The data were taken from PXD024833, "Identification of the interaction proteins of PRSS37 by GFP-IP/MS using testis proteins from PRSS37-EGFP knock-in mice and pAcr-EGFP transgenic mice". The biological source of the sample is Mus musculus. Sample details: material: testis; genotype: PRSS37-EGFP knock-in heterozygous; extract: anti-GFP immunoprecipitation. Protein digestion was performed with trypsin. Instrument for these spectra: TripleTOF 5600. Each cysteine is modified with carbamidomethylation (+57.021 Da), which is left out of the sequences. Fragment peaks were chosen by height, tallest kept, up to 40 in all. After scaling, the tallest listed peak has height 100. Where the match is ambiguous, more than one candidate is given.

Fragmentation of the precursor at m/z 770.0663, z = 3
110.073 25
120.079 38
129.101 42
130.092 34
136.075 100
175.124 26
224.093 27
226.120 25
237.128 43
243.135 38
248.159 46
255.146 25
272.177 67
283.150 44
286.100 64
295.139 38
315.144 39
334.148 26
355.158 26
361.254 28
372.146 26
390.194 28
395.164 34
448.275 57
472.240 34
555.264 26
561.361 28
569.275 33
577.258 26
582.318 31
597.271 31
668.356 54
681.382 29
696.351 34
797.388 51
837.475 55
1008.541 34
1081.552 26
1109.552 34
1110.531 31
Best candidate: RYNYVTPTNYLELVSGYKK (90%)
Mods: none; Calculated mass: 2307.1899 Da; Precursor error: -5.6 ppm; Intensity explained: 34%; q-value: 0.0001; Measured neutral mass: 2307.177 Da
Fragment matches:
- 129.101: y1-H2O
- 136.075: immonium Y
- 283.150: y5-NH3(2+)
- 390.194: b6-H2O(2+)
- 555.264: b9(2+)
- 569.275: a4
- 582.318: y5
- 597.271: b4
- 681.382: y6
- 696.351: b5
- 797.388: b6
- 1081.552: b18(2+)
- 1109.552: b9